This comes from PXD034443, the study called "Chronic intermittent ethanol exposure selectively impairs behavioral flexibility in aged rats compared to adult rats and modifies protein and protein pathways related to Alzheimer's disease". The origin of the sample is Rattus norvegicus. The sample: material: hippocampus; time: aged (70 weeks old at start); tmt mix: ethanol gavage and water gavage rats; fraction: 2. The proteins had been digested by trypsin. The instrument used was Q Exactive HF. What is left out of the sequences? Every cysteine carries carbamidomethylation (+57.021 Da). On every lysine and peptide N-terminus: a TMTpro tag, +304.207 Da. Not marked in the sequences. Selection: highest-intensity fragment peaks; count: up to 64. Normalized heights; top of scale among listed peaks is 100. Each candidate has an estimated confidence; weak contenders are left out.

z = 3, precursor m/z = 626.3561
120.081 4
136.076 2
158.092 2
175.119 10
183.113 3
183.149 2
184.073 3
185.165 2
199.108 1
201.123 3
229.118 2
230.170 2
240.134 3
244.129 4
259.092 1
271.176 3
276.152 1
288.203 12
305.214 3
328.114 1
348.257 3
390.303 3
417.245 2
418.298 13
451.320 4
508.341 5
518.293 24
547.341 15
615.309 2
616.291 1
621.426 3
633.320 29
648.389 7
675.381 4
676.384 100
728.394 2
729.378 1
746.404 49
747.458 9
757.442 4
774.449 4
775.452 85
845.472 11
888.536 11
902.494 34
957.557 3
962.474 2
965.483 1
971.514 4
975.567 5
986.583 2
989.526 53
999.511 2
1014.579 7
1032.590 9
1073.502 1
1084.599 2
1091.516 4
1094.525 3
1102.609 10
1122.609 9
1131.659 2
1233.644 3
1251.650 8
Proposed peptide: IEEVLSGVLDTELR
Confidence in the match: almost certain
Other candidates: -
Modifications: only the fixed ones
Chemical formula: C76[13C]7H142N18[15N]2O28
Precursor error: -0.7 ppm
Intensity explained: 87%
Bond coverage: 13 of 13
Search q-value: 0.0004
Precursor neutral mass: 1876.046 Da
Residues whose order the peaks leave open: none
Assignments: 175.119 y1, 288.203 y2, 417.245 y3, 518.293 y4, 633.320 y5, 746.404 y6, 845.472 y7, 902.494 y8, 989.526 y9, 1102.609 y10, 418.298 b1, 547.341 b2, 676.384 b3, 775.452 b4, 888.536 b5, 975.567 b6, 1032.590 b7, 1131.659 b8, 158.092 y1-NH3, 271.176 y2-NH3, 615.309 y5-H2O, 616.291 y5-NH3, 728.394 y6-H2O, 729.378 y6-NH3, 971.514 y9-H2O, 1084.599 y10-H2O, 757.442 b4-H2O, 957.557 b6-H2O, 1014.579 b7-H2O, 390.303 a1, 648.389 a3, 747.458 a4, 183.113 internal LS-H2O, 201.123 internal LS, 229.118 internal EV, 244.129 internal SGV, 259.092 internal EE, 305.214 tag ion